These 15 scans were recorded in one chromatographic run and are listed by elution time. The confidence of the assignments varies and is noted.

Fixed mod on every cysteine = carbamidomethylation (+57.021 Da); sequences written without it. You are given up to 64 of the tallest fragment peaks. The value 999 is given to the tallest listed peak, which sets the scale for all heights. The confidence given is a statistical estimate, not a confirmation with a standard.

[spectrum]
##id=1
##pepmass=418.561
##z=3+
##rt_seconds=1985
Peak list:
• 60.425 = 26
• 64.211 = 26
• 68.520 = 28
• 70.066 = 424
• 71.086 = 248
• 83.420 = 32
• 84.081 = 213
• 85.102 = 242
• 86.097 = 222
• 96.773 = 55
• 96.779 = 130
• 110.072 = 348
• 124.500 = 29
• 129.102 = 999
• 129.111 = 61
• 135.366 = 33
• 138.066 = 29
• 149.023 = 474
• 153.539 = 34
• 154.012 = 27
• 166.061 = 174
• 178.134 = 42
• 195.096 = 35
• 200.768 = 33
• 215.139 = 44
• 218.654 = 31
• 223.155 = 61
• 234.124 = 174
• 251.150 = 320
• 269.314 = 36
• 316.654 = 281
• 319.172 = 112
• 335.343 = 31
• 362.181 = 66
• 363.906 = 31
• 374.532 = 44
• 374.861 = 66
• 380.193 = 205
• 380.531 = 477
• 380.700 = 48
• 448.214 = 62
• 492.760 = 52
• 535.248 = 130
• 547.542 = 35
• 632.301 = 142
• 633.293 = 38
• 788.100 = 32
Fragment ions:
  380.531 y10(3+)
  70.066 P immonium
  110.072 H immonium
  251.150 b2
  316.654 y6(2+)
  86.097 L/I immonium
  84.081 K-NH3 immonium
  380.193 b3
  632.301 y6
  535.248 y5
  319.172 y3
  362.181 b3-H2O
  448.214 y4
  223.155 a2
  492.760 y9-H2O(2+)
  380.700 y7(2+)
Putative IDs:
#1 LHELKPSEGSR picked at isotope +1, 90%
Monoisotopic mass: 1251.6571 Da

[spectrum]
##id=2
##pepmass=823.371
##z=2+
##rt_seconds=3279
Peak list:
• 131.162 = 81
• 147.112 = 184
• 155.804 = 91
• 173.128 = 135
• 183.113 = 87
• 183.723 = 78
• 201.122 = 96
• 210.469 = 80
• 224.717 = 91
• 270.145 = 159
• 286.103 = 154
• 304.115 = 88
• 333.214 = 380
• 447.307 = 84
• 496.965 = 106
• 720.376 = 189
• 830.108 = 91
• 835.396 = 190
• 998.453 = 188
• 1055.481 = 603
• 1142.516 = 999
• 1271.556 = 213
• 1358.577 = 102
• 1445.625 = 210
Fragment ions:
  1142.516 y10
  1055.481 y9
  333.214 y3
  1271.556 y11
  1445.625 y13
  835.396 y7
  720.376 y6
  998.453 y8
  147.112 y1
  270.145 b3-H2O
  286.103 int. SSE-H2O
  173.128 a2
  1358.577 y12
  201.122 b2
  304.115 int. SSE
  183.113 b2-H2O
Putative IDs:
#1 ISSSESGYDNCISVK, 99%
Monoisotopic mass: 1644.7301 Da
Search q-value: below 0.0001
Organism: Bacillus subtilis

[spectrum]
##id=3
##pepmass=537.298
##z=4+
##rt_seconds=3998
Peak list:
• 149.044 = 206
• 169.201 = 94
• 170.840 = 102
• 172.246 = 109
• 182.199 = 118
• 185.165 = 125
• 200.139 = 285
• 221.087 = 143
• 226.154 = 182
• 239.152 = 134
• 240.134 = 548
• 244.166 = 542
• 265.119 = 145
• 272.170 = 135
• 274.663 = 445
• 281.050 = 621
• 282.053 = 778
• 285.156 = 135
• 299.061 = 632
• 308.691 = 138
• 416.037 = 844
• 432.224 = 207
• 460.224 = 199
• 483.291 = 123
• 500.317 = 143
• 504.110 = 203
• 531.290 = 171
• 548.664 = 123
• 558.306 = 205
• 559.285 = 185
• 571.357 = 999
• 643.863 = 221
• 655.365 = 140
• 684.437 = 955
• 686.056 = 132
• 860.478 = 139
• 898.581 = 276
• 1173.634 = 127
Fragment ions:
  571.357 y5
  684.437 y6
  240.134 b2-NH3
  244.166 y2
  898.581 y8
  643.863 y11(2+)
  558.306 b5-H2O
  460.224 b4-NH3
  559.285 b5-NH3
  226.154 y2-H2O
  500.317 y4
  860.478 b8
  285.156 int. LGN
  239.152 b2-H2O
  1173.634 y10
  483.291 y4-NH3
Putative IDs:
#1 QKGYVLGNIDCTIIAQKPK, 90%
Monoisotopic mass: 2145.1616 Da
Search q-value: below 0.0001
Organism: Bacillus subtilis

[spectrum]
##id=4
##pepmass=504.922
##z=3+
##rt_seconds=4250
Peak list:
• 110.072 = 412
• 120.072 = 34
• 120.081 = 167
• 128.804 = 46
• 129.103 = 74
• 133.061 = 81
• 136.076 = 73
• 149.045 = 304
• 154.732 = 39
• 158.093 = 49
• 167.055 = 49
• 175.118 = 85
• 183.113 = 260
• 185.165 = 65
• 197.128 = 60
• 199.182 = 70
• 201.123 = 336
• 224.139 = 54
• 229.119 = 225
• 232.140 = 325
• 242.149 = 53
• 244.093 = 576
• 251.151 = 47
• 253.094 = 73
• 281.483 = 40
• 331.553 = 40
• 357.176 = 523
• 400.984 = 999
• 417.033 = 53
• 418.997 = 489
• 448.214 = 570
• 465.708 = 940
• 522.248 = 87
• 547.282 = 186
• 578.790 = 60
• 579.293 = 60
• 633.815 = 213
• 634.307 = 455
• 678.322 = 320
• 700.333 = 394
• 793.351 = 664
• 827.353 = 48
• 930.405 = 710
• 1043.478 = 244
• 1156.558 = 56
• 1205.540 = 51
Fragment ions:
  465.708 y8(2+)
  930.405 y8
  793.351 y7
  244.093 int. DQ
  448.214 y4
  357.176 b3
  634.307 y11-NH3(2+)
  110.072 H immonium
  700.333 y12(2+)
  201.123 a2
  232.140 y2
  678.322 y6
  229.119 b2
  633.815 y11-H2O(2+)
  547.282 y5
  522.248 y9(2+)
  175.118 y1
  253.094 int. HD
  579.293 y10(2+)+i
  578.790 y10(2+)
  242.149 int. QL
  158.093 y1-NH3
  251.151 int. IH
Putative IDs:
#1 LDQLIHDMVSEGR, 99%
Monoisotopic mass: 1511.7402 Da
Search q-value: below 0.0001
Organism: Bacillus subtilis

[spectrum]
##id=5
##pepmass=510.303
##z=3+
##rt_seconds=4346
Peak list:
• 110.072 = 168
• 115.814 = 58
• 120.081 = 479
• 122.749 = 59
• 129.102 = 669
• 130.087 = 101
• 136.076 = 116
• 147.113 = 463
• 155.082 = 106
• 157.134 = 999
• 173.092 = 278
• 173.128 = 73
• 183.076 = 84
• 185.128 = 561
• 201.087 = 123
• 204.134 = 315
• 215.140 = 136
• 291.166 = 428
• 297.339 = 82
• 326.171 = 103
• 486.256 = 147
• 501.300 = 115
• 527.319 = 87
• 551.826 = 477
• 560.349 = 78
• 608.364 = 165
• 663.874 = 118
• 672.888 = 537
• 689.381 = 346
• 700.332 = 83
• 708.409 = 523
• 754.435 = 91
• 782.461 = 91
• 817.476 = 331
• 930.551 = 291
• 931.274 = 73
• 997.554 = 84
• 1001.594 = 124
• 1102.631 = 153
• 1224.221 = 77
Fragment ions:
  157.134 a2
  129.102 y1-H2O
  185.128 b2
  672.888 y13(2+)
  708.409 y14(2+)
  551.826 y11(2+)
  147.113 y1
  291.166 y3
  689.381 y7
  817.476 y8
  204.134 y2
  930.551 y9
  173.092 int. TA
  608.364 y12(2+)
  215.140 int. LT
  1001.594 y10
  201.087 int. AE
  501.300 y10(2+)
  155.082 int. TA-H2O
  130.087 y1-NH3
  183.076 int. AE-H2O
Putative IDs:
#1 LAELTALKEGLVSGK, 99%
Monoisotopic mass: 1527.8872 Da
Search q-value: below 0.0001
Organism: Bacillus subtilis

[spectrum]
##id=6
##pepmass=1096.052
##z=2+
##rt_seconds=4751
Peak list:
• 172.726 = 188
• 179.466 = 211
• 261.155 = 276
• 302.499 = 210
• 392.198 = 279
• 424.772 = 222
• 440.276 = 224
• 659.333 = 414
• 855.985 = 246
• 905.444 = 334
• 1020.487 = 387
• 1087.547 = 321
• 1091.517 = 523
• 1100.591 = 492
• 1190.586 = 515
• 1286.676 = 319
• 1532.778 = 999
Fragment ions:
  1532.778 y14
  1091.517 y10
  1190.586 y11
  1100.591 b10
  659.333 b6
  1020.487 y9
  905.444 y8
  1087.547 precursor-NH3(2+)
  1286.676 b12
  392.198 y3
  261.155 y2
Putative IDs:
#1 DKTSNITQLVADQSGQIMNK, 90%
Monoisotopic mass: 2190.0950 Da
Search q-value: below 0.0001
Organism: Bacillus subtilis

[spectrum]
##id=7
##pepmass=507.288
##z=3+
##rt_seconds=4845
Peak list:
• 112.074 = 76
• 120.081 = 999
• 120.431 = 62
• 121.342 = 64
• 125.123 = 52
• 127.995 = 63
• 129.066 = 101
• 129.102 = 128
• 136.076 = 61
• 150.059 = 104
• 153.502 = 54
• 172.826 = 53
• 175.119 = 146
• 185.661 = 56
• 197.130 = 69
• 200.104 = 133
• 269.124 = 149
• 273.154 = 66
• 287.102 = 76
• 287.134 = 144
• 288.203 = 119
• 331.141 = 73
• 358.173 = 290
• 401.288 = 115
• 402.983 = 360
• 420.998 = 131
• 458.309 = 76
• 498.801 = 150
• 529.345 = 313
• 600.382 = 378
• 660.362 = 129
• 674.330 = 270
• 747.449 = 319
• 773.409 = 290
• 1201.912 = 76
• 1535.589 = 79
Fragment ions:
  120.081 F immonium
  600.382 y5
  747.449 y6
  529.345 y4
  773.409 b7
  674.330 b6
  175.119 y1
  200.104 int. AQ
  288.203 y2
  401.288 y3
  273.154 b5(2+)
Putative IDs:
#1 KLSESEVFAQLIR, 99%
Monoisotopic mass: 1518.8406 Da
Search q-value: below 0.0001
Organism: Bacillus subtilis

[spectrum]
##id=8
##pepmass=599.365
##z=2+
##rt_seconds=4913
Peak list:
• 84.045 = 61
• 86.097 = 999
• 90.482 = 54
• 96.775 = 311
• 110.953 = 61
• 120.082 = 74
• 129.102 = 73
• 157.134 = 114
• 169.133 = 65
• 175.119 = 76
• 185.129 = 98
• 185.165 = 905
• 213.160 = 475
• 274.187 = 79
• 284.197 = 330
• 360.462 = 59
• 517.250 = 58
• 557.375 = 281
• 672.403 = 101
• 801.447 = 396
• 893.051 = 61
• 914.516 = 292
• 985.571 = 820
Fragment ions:
  86.097 L/I immonium
  185.165 a2
  985.571 y9
  213.160 b2
  801.447 y7
  284.197 b3
  557.375 y5
  157.134 int. IA-CO
  672.403 y6
  185.129 int. IA
  274.187 y2
  175.119 y1
  84.045 E-H2O immonium
Putative IDs:
#1 VIAIEDGIIVR, 99%
Monoisotopic mass: 1196.7129 Da
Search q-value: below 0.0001
Organism: Bacillus subtilis

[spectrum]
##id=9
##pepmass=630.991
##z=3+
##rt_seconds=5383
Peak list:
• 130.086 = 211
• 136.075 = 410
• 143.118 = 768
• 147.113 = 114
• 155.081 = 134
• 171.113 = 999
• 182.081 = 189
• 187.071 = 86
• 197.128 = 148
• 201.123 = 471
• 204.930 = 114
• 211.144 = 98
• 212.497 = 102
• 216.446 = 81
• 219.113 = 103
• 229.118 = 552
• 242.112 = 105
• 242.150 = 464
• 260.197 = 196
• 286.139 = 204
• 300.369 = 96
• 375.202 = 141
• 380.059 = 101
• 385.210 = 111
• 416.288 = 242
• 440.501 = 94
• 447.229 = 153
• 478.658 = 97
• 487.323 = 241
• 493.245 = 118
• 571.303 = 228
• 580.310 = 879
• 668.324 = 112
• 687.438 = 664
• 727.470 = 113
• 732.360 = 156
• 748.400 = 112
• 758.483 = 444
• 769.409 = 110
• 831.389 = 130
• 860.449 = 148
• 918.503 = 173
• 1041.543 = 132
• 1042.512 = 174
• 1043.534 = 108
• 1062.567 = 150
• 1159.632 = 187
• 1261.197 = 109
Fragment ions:
  580.310 y12(2+)
  687.438 y7
  229.118 b2
  201.123 a2
  242.150 int. IAG
  758.483 y8
  416.288 y4
  487.323 y5
  571.303 y12-H2O(2+)
  130.086 y1-NH3
  286.139 b3
  260.197 y2
  1159.632 y12
  918.503 y9
  732.360 b7
  1062.567 y11
  375.202 int. GVFA
  155.081 int. PG
  147.113 y1
  385.210 b4
  242.112 int. PGS
  219.113 int. FA
  187.071 int. EG
Putative IDs:
#1 VEGVFAEPGSCASIAGVLK, 99%
Monoisotopic mass: 1889.9557 Da
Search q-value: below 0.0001
Organism: Bacillus subtilis

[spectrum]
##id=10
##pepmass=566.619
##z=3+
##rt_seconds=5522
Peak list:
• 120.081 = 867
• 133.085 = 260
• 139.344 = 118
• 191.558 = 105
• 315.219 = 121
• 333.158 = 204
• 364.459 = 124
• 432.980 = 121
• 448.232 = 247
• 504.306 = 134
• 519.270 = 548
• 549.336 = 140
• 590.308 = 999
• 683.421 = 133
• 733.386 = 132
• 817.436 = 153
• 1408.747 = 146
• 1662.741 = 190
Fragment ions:
  590.308 y5
  120.081 F immonium
  519.270 y4
  448.232 y3
  333.158 b3
  817.436 y8
Putative IDs:
#1 FNAIGSGFSGGLAALCR, 90%
Monoisotopic mass: 1696.8355 Da
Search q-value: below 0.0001
Organism: Bacillus subtilis

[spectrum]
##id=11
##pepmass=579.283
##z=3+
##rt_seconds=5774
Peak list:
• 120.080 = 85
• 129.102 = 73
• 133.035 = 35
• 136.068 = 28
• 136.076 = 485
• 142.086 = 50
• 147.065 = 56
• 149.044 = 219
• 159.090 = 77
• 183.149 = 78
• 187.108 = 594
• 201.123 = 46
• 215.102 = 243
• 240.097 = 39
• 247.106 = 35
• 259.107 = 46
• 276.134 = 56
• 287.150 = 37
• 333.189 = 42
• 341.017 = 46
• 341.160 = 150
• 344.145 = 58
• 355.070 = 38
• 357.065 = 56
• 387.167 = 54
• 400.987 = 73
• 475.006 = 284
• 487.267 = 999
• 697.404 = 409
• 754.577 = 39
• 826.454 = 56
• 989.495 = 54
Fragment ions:
  487.267 y4
  187.108 a2
  136.076 Y immonium
  697.404 y6
  215.102 b2
  341.160 int. PGW
  120.080 F immonium
  159.090 W immonium
  129.102 y1-H2O
  344.145 b3
  276.134 int. FQ
  826.454 y7
  989.495 y8
  333.189 y2
Putative IDs:
#1 DVEFQQYEPIPGWK, 99%
Monoisotopic mass: 1734.8253 Da
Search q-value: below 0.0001
Organism: Bacillus subtilis

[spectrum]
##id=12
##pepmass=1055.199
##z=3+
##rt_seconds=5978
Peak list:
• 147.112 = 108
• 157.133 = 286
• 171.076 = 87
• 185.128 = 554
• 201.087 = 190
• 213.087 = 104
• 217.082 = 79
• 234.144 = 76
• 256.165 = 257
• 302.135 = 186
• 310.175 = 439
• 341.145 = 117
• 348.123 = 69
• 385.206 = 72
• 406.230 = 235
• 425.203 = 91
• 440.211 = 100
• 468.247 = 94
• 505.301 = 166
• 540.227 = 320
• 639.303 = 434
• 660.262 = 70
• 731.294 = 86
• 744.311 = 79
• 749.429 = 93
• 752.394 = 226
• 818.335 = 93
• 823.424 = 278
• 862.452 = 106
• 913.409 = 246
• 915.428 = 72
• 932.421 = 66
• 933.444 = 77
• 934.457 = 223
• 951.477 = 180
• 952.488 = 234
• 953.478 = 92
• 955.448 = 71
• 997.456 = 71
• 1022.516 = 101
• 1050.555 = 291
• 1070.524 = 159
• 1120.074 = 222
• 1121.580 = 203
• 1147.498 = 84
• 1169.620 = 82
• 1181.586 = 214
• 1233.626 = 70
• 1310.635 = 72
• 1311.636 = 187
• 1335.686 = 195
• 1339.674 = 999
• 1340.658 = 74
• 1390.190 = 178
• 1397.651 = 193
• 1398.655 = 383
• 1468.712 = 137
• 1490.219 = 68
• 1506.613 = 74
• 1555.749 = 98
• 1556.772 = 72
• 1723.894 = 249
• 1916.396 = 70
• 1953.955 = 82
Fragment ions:
  1339.674 y24(2+)
  185.128 b2
  157.133 a2
  256.165 b3
  1723.894 y16
  406.230 y4
  1120.074 y20(2+)
  1121.580 y11
  1335.686 y13
  201.087 int. AE
  1311.636 b12
  302.135 int. AET
  1390.190 y25(2+)
  505.301 y5
  1070.524 y19(2+)
  341.145 int. PDQ
  147.112 y1
  862.452 y16(2+)
  213.087 int. PD
  1022.516 y10
  440.211 int. PDQV
  468.247 b5-H2O
  749.429 y7
  1169.620 y21(2+)
  1953.955 y18
  234.144 y2
  385.206 b4
  1233.626 y22(2+)
  1490.219 y27(2+)
Putative IDs:
#1 LAAETPDQVVWTEPYKDVVTGDMIVTASK, 99%
Monoisotopic mass: 3162.5795 Da
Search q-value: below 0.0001
Organism: Bacillus subtilis
Another precursor seems to contribute: EYTEHASITDGGNETSASEMVQALVNDYK (3+), giving y2 310.175, y3 425.203, b5 660.262, b6 731.294, b7 818.335

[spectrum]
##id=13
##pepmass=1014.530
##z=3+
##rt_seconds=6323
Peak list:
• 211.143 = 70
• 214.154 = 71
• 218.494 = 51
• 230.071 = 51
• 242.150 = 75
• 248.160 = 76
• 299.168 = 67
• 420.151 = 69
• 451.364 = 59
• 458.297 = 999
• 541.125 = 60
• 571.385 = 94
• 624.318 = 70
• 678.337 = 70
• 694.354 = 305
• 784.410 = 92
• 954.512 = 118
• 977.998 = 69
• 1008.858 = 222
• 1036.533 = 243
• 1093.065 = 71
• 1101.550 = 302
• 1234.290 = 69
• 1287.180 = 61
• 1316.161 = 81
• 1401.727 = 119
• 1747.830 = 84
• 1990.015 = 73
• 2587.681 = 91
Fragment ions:
  458.297 y4
  694.354 b7-NH3
  1101.550 y9
  1008.858 precursor-NH3(3+)
  954.512 b9-NH3
  571.385 y5
  784.410 y7-NH3
  248.160 y2
  242.150 b2
  214.154 a2
  211.143 int. LP
  299.168 b3
Putative IDs:
#1 QLGLNNAFLPVKGECLSVWNDDIPLTK, 60%

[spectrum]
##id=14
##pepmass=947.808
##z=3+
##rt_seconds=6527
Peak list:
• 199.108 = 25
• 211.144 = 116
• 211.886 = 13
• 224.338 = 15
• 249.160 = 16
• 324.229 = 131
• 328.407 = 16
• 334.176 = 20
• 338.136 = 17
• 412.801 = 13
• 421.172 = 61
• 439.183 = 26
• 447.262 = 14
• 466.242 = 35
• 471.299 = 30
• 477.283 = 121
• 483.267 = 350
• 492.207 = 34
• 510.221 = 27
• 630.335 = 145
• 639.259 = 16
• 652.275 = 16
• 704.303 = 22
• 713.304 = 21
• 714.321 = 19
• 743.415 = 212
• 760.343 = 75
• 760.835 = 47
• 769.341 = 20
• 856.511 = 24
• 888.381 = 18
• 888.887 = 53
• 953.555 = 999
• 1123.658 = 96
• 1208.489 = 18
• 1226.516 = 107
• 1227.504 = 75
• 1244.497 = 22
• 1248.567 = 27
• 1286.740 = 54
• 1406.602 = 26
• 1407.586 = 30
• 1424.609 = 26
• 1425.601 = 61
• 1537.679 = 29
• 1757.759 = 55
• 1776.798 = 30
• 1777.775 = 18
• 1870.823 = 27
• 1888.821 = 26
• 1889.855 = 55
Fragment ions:
  953.555 y8
  483.267 y4
  743.415 y6
  630.335 y5
  324.229 int. IPI
  477.283 y8(2+)
  211.144 int. IP
  1226.516 b11-H2O
  1123.658 y10
  1757.759 b16-H2O
  1286.740 y11
  466.242 y4-NH3
  471.299 int. PILF
  1537.679 b14-H2O
  510.221 b5-H2O
  1870.823 b17-H2O
  439.183 b4-H2O
  1424.609 b13-H2O
  199.108 a2
  856.511 y7
  1244.497 b11
  334.176 int. LYG
  769.341 b14-H2O(2+)
  888.381 b16(2+)
  338.136 b3-H2O
  639.259 b6-H2O
  447.262 int. LYGI
Putative IDs:
#1 EPETAESFHDTPTLYGIPILFPPNR, 90%
Monoisotopic mass: 2840.4021 Da
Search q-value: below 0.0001
Organism: Bacillus subtilis

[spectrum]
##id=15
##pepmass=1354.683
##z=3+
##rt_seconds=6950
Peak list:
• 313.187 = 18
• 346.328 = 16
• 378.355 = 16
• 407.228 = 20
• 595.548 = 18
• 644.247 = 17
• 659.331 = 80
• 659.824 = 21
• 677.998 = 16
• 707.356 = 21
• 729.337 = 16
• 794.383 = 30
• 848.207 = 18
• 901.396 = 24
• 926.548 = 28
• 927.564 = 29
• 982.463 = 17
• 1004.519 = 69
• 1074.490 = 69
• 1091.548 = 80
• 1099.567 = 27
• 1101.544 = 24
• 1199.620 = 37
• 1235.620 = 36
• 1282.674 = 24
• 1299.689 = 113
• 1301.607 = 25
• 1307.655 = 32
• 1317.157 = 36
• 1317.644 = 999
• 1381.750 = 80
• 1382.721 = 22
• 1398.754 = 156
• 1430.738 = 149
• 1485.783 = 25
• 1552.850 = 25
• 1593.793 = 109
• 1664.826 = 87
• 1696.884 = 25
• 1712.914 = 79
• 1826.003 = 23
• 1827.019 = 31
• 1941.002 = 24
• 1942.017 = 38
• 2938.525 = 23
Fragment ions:
  1317.644 y11
  1398.754 b13
  1430.738 y12
  1299.689 b12
  1593.793 y13
  1664.826 y14
  1091.548 y9
  659.331 y11(2+)
  1381.750 b13-NH3
  1712.914 b16
  1004.519 y8
  1942.017 b18+i
  1199.620 b23(2+)
  1307.655 b25-H2O(2+)
  1827.019 b17+i
  794.383 y6
  1099.567 b10
  1485.783 b14
  1282.674 b12-NH3
  1941.002 b18
  1826.003 b17
  707.356 y5
  407.228 y3
  313.187 b3
Putative IDs:
#1 QALTTALDRESIVSQVLDGDGEVAYIPESPLSWNYPK, 90%
Monoisotopic mass: 4061.0270 Da
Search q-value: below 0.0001
Organism: Bacillus subtilis

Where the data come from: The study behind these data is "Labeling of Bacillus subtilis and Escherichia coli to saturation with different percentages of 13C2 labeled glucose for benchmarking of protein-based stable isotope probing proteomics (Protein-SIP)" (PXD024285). Species listed for the study: Escherichia coli and Bacillus subtilis subsp. subtilis 6051-HGW. Experimental condition: strain: ATCC 6051; material: cells; medium: Bacillus minimal medium with glucose; treatment: glucose-2-13C labeling; dose: 0% 13C2 glucose (natural abundance). Proteolysis: trypsin. Spectra were recorded on Q Exactive Plus using HCD fragmentation.